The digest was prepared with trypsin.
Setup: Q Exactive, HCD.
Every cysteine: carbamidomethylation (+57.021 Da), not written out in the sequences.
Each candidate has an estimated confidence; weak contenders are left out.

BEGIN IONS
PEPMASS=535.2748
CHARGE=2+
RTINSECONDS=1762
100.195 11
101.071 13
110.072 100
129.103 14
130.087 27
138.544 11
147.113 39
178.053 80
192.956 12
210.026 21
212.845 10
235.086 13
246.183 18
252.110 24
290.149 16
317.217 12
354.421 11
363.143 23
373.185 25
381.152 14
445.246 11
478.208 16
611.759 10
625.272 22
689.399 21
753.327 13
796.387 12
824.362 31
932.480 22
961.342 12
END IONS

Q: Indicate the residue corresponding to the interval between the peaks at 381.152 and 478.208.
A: Taking the difference yields 97.056, in agreement with proline (P), residue mass 97.053.

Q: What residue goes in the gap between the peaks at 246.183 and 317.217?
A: A difference of 71.034 is observed; it matches alanine (A), residue mass 71.037.

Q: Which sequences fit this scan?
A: HNEPFQAVK (high)

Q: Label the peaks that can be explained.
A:
- 101.071: imm(Q)
- 110.072: imm(H)
- 129.103: y1-H2O
- 130.087: y1-NH3
- 147.113: y1
- 235.086: b2-NH3
- 246.183: y2
- 252.110: b2
- 317.217: y3
- 363.143: b3-H2O
- 373.185: internal PFQ
- 381.152: b3
- 478.208: b4
- 625.272: b5
- 689.399: y6
- 753.327: b6
- 824.362: b7
- 932.480: y8

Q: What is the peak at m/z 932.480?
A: The peak at m/z 932.480 is assigned to y8, which represents the last 8 residues (NEPFQAVK), charge 1+.

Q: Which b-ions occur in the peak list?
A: b2, b3, b4, b5, b6 and b7.